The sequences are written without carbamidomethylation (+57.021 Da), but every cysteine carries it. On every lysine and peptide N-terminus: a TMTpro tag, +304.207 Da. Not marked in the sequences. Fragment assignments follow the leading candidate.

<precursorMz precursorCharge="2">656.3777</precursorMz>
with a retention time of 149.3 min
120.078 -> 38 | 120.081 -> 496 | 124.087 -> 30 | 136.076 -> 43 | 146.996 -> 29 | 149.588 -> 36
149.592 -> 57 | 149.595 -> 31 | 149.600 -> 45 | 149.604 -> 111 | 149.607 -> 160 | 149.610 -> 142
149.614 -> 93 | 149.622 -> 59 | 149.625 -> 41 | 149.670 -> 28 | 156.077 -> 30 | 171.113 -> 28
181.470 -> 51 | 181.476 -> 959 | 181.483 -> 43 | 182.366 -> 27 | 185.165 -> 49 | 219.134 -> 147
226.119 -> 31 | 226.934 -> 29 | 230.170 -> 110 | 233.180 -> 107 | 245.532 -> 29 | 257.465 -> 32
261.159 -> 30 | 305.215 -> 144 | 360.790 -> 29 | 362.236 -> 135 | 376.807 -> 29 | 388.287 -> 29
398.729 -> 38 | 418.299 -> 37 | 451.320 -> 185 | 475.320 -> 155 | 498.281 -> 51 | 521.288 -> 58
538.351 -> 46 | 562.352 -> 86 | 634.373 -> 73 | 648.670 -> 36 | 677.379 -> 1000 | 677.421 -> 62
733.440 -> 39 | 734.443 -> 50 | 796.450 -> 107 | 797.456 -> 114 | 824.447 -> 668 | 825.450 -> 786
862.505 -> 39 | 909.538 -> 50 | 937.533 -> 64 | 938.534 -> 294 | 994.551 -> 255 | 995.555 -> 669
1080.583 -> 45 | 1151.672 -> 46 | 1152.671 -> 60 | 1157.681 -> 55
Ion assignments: 120.081 immonium F | 219.134 y2 | 305.215 tag ion | 362.236 b1 | 475.320 b2 | 562.352 b3 | 677.379 b4 | 796.450 a5 | 824.447 b5 | 909.538 a6 | 937.533 b6 | 994.551 b7
Peptide candidates: {"GLSDFLGVIS": "secure"}
Calculated mass: 1310.7407 Da | Mass error: +0.1 ppm | Matched intensity: 38% | Specificity: one end was not made by the enzyme

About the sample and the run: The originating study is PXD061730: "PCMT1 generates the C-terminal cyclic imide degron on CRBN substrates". Species listed for the study: Homo sapiens and Mus musculus. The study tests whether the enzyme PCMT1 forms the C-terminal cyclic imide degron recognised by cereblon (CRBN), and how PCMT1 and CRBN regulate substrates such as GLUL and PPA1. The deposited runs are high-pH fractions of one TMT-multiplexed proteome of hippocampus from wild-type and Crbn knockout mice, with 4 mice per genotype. The peptides result from digestion with trypsin. Instrument = Orbitrap Eclipse; fragmentation = HCD.